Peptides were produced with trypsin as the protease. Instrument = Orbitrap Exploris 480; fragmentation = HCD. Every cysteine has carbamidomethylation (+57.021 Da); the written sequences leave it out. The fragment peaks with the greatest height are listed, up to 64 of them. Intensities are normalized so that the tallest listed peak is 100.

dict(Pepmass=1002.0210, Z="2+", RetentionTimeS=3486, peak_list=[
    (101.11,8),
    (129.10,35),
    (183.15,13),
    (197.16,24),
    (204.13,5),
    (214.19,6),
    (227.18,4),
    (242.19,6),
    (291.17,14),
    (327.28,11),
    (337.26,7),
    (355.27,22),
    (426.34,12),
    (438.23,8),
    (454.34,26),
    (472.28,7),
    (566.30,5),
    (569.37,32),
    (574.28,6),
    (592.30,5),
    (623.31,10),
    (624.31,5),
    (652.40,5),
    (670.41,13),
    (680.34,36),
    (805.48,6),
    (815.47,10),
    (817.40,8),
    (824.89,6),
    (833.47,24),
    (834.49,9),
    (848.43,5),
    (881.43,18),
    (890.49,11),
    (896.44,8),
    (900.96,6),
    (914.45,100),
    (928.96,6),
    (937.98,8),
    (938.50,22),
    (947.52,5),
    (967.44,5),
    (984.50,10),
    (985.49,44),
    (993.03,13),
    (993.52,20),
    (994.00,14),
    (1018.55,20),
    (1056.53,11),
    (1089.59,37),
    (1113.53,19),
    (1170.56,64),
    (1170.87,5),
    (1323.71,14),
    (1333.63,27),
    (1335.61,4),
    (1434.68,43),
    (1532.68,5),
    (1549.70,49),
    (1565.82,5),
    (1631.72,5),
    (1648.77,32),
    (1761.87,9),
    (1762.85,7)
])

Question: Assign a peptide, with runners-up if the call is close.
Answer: KIIVDTYGGAAPHGGGAFSGK
Estimated confidence: 0.99

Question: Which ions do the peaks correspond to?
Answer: 101.11 a1, 129.10 y1-H2O, 204.13 y2, 214.19 a2, 227.18 int. II, 242.19 b2, 291.17 y3, 327.28 a3, 337.26 b3-H2O, 355.27 b3, 426.34 a4, 438.23 y4, 454.34 b4, 566.30 y6, 569.37 b5, 623.31 y7, 652.40 b6-H2O, 670.41 b6, 680.34 y8, 805.48 a7, 815.47 b7-H2O, 817.40 y9, 824.89 y18++, 833.47 b7, 848.43 b18-NH3++, 881.43 y19++, 890.49 b8, 896.44 y10-H2O, 914.45 y10, 928.96 b20++, 937.98 y20++, 947.52 b9, 985.49 y11, 993.03 precursor-H2O++, 993.52 precursor-NH3++, 1018.55 b10, 1056.53 y12, 1089.59 b11, 1113.53 y13, 1170.56 y14, 1323.71 b13, 1333.63 y15, 1434.68 y16, 1532.68 y17-NH3, 1549.70 y17, 1565.82 b17, 1631.72 y18-NH3, 1648.77 y18, 1761.87 y19